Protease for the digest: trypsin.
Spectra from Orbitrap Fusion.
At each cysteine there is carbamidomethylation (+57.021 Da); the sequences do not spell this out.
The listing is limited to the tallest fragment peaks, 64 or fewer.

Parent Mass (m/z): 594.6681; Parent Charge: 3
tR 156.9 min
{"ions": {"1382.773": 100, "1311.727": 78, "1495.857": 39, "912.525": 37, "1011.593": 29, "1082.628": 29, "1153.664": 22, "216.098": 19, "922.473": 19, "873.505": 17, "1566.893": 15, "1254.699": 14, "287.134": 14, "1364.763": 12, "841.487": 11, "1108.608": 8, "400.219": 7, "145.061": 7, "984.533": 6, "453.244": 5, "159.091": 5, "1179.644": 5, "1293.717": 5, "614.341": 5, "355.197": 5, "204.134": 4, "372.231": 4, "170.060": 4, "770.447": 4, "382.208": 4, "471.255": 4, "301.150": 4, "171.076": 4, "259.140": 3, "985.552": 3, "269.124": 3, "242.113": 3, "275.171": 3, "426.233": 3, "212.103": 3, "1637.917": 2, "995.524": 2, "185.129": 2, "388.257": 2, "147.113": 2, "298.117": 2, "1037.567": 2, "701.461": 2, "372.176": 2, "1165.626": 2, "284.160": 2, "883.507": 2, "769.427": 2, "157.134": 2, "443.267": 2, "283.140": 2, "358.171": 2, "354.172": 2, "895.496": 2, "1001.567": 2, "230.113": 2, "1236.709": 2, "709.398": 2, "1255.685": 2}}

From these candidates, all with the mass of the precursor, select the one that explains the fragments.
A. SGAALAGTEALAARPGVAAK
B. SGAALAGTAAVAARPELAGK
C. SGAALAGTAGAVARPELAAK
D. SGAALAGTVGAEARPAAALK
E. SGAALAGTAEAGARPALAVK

B, SGAALAGTAAVAARPELAGK.

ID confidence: 0.99
Fragment annotation:
* 145.061 = b2
* 147.113 = y1
* 157.134 = internal AL-CO
* 185.129 = internal AL
* 204.134 = y2
* 212.103 = internal AGT-H2O
* 216.098 = b3
* 230.113 = internal AGT
* 259.140 = a4
* 269.124 = b4-H2O
* 275.171 = y3
* 287.134 = b4
* 301.150 = internal AGTA
* 382.208 = b5-H2O
* 388.257 = y4
* 400.219 = b5
* 453.244 = b6-H2O
* 471.255 = b6
* 770.447 = y7
* 841.487 = y8
* 895.496 = y9-NH3
* 912.525 = y9
* 1011.593 = y10
* 1082.628 = y11
* 1153.664 = y12
* 1236.709 = y13-H2O
* 1293.717 = y14-H2O
* 1311.727 = y14
* 1364.763 = y15-H2O
* 1382.773 = y15
* 1495.857 = y16
* 1566.893 = y17
* 1637.917 = y18